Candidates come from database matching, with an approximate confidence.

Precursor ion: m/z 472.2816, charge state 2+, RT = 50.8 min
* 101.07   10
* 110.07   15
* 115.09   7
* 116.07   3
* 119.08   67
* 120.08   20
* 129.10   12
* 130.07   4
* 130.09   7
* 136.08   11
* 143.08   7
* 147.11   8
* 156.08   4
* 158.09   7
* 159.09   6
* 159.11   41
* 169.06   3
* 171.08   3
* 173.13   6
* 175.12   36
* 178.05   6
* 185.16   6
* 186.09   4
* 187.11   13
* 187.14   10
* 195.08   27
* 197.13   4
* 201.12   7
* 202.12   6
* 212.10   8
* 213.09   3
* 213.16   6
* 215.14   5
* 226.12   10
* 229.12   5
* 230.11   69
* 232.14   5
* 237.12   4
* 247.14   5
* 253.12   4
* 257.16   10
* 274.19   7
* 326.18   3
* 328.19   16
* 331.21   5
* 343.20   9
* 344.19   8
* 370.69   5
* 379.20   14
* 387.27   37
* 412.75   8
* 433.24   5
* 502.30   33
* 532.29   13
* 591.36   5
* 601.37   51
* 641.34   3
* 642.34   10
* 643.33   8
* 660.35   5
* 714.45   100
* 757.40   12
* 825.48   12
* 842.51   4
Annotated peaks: 175.12 (y(1)) | 274.19 (y(2)) | 387.27 (y(3)) | 502.30 (y(4)) | 601.37 (y(5)) | 714.45 (y(6)) | 842.51 (y(7)) | 230.11 (b(2)) | 343.20 (b(3)) | 158.09 (y(1)-NH3) | 257.16 (y(2)-NH3) | 825.48 (y(7)-NH3) | 412.75 (y(7)-H2O^2) | 212.10 (b(2)-H2O) | 213.09 (b(2)-NH3) | 202.12 (a(2)) | 185.16 (int. LV-CO) | 201.12 (int. DI-CO) | 213.16 (int. LV) | 229.12 (int. DI) | 328.19 (int. LVD) | 101.07 (Imm-Q)
Interpretation: TQLVDIVR
Match confidence: near certain, 99%
Modified residues: none
Molecular formula: C41H74N12O13
Calculated mass: 942.5498 Da
Intensity explained: 52%
Bonds covered: 7 of 7
Measured neutral mass: 942.549 Da

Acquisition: The specimen is from Drosophila melanogaster. The peptides come from proteins digested with trypsin. MS instrument: Q Exactive | fragmentation: HCD.